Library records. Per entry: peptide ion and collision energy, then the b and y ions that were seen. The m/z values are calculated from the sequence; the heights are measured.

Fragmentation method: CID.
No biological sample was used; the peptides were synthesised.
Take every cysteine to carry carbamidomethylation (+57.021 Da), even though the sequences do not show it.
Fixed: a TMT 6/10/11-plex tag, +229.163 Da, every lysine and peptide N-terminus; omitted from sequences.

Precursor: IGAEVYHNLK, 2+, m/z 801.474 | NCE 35
(600.355, 100.0) = b4
(903.525, 95.0) = y5
(740.462, 88.0) = y4
(699.424, 82.0) = b5
(862.487, 77.0) = b6
(603.403, 73.0) = y3
(1259.695, 72.0) = y9
(1002.593, 56.0) = y6
(376.276, 51.0) = y1
(999.546, 46.0) = b7
(1113.589, 42.0) = b8
(489.360, 40.0) = y2
(1226.673, 34.0) = b9
(1131.636, 27.0) = y7
(471.313, 26.0) = b3
(343.254, 22.0) = b1
(400.276, 20.0) = b2
(601.840, 18.0) = y8^2
(1202.673, 16.0) = y8
(630.351, 14.0) = y9^2
(557.298, 13.0) = b8^2
(500.277, 5.0) = b7^2
(613.840, 5.0) = b9^2
(501.800, 2.0) = y6^2
(452.266, 1.0) = y5^2

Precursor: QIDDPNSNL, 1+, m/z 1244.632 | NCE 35
(701.367, 100.0) = b4
(586.340, 29.0) = b3
(1113.537, 12.0) = b8
(912.462, 5.0) = b6
(999.494, 5.0) = b7
(471.313, 4.0) = b2
(358.229, 3.0) = b1
(544.273, 1.0) = y5

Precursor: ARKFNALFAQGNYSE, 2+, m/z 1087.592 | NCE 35
(889.017, 100.0) = b12^2
(803.485, 45.0) = b10^2
(970.549, 45.0) = b13^2
(1014.065, 43.0) = b14^2
(703.937, 25.0) = b8^2
(739.456, 23.0) = b9^2
(1259.799, 19.0) = b7
(1406.867, 19.0) = b8
(630.403, 16.0) = b7^2
(831.996, 16.0) = b11^2
(1477.904, 14.0) = b9
(961.635, 12.0) = b4
(1146.715, 9.0) = b6
(1075.678, 5.0) = b5
(1605.963, 5.0) = b10
(697.279, 4.0) = y6
(768.316, 4.0) = y7
(937.492, 4.0) = y14^2
(814.566, 3.0) = b3
(915.384, 3.0) = y8
(457.308, 2.0) = b2
(1028.468, 2.0) = y9
(1717.875, 2.0) = y13
(569.220, 1.0) = y5
(859.441, 1.0) = y13^2
(1662.984, 1.0) = b11
(1777.027, 1.0) = b12
(1873.976, 1.0) = y14

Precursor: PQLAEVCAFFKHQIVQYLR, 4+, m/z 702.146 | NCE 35
(970.032, 100.0) = y13^2
(672.369, 99.0) = b13^3
(768.445, 98.0) = b5
(890.017, 89.0) = y12^2
(854.498, 80.0) = y11^2
(780.964, 74.0) = y10^2
(875.492, 67.0) = b11^2
(791.477, 61.0) = y6
(678.393, 59.0) = y5
(867.514, 53.0) = b6
(639.403, 44.0) = b4
(680.047, 44.0) = y14^3
(629.683, 35.0) = b12^3
(568.366, 33.0) = b3
(570.001, 32.0) = y11^3
(919.536, 31.0) = y7
(785.773, 30.0) = b16^3
(647.024, 26.0) = y13^3
(710.064, 24.0) = b14^3
(840.128, 24.0) = b17^3
(1056.595, 24.0) = y8
(579.325, 23.0) = y4
(1019.567, 23.0) = y14^2
(455.282, 19.0) = b2
(528.801, 19.0) = y8^2
(723.061, 19.0) = y15^3
(877.822, 18.0) = b18^3
(944.021, 17.0) = b12^2
(1084.088, 16.0) = y15^2
(593.680, 15.0) = y12^3
(743.087, 15.0) = b15^3
(451.266, 14.0) = y3
(1098.582, 12.0) = b8
(1027.544, 11.0) = b7
(707.430, 9.0) = y9^2
(746.740, 7.0) = y16^3
(784.435, 7.0) = y17^3
(1245.650, 7.0) = b9
(520.979, 6.0) = y10^3
(1119.606, 6.0) = y16^2
(288.203, 5.0) = y2
(460.272, 5.0) = y7^2
(827.121, 5.0) = y18^3
(471.956, 4.0) = y9^3
(1008.050, 3.0) = b13^2
(339.700, 2.0) = y5^2
(352.870, 2.0) = y8^3
(396.242, 2.0) = y6^2
(1240.178, 2.0) = y18^2
(1064.593, 1.0) = b14^2
(1176.148, 1.0) = y17^2
(1178.156, 1.0) = b16^2
(1259.688, 1.0) = b17^2
(1392.718, 1.0) = b10

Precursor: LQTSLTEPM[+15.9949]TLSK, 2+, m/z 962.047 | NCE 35
(921.528, 100.0) = y6
(1002.567, 70.0) = b7
(659.393, 20.0) = b4
(772.477, 20.0) = b5
(873.524, 20.0) = b6
(463.308, 10.0) = y2
(471.313, 10.0) = b2
(1151.618, 10.0) = y8

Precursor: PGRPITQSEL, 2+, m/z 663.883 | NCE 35
(598.335, 100.0) = b9^2
(533.814, 13.0) = b8^2
(540.346, 10.0) = b3
(490.298, 9.0) = b7^2
(577.283, 5.0) = y5
(750.482, 5.0) = b5
(787.420, 5.0) = y7
(979.589, 5.0) = b7
(476.235, 4.0) = y4
(426.269, 3.0) = b6^2
(851.530, 3.0) = b6
(1000.542, 3.0) = y9
(1066.621, 3.0) = b8
(375.745, 2.0) = b5^2
(384.244, 2.0) = b2
(637.398, 2.0) = b4
(943.521, 1.0) = y8

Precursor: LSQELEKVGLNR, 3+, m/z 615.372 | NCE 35
(835.498, 100.0) = b11^2
(579.364, 88.2) = y8^2
(751.430, 76.5) = y11^2
(693.424, 52.9) = b8^2
(687.387, 50.0) = b4
(643.885, 47.1) = y9^2
(458.301, 44.1) = y6^2
(230.137, 41.2) = y4^2
(558.345, 41.2) = b3
(778.477, 35.3) = b10^2
(721.935, 29.4) = b9^2
(459.267, 23.5) = y4
(929.514, 23.5) = b6
(343.254, 17.7) = b1
(707.914, 17.7) = y10^2
(430.286, 14.7) = b2
(800.472, 11.8) = b5
(522.822, 8.8) = y7^2
(175.119, 5.9) = y1
(402.246, 5.9) = y3
(915.594, 5.9) = y6
(1044.636, 5.9) = y7
(289.162, 2.9) = y2

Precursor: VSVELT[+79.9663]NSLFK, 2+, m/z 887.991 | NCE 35
(757.466, 100.0) = b5
(837.503, 73.0) = y5
(376.276, 41.0) = y1
(644.382, 36.0) = b4
(515.339, 26.0) = b3
(523.344, 20.0) = y2
(636.428, 16.0) = y3
(723.460, 15.0) = y4
(416.271, 14.0) = b2
(329.239, 11.0) = b1
(1399.707, 10.0) = b10
(1131.601, 8.0) = y7
(1446.744, 7.0) = y10
(630.826, 6.0) = y8^2
(1018.517, 6.0) = y6
(1052.523, 6.0) = b7
(1359.712, 4.0) = y9
(680.360, 3.0) = y9^2
(938.480, 3.0) = b6
(1252.639, 3.0) = b9
(566.304, 2.0) = y7^2
(1139.555, 2.0) = b8
(1260.644, 2.0) = y8
(509.762, 1.0) = y6^2